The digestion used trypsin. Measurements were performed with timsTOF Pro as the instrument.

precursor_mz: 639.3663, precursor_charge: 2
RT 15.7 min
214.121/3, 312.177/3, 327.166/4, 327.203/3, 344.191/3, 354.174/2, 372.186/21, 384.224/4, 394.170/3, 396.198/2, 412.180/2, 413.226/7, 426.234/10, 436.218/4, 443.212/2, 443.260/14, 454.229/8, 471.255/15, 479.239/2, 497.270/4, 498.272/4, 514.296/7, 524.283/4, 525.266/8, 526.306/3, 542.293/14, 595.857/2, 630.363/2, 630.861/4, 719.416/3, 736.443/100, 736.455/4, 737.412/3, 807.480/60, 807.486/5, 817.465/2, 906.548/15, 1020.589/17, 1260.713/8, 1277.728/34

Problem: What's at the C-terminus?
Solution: Arginine [R].

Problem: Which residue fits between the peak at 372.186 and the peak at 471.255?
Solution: With a residue mass of 99.068, valine (V) matches the gap of 99.069.

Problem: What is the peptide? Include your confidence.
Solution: SGLNVAPIITHR [99%]

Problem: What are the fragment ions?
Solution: 312.177 -> y2, 413.226 -> y3, 526.306 -> y4, 736.443 -> y6, 807.486 -> y7, 906.548 -> y8, 1020.589 -> y9, 595.857 -> y11^2, 372.186 -> b4, 471.255 -> b5, 542.293 -> b6, 396.198 -> y3-17, 719.416 -> y6-17, 354.174 -> b4-18, 454.229 -> b5-17, 524.283 -> b6-18, 525.266 -> b6-17, 344.191 -> a4, 443.260 -> a5, 514.296 -> a6, 630.363 -> prec-18^2, 630.861 -> prec-17^2, 1277.728 -> prec, 327.203 -> int(LNV), 384.224 -> int(GLNV)

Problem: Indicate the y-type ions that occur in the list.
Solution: y2, y3, y4, y6, y7, y8, y9 and y11.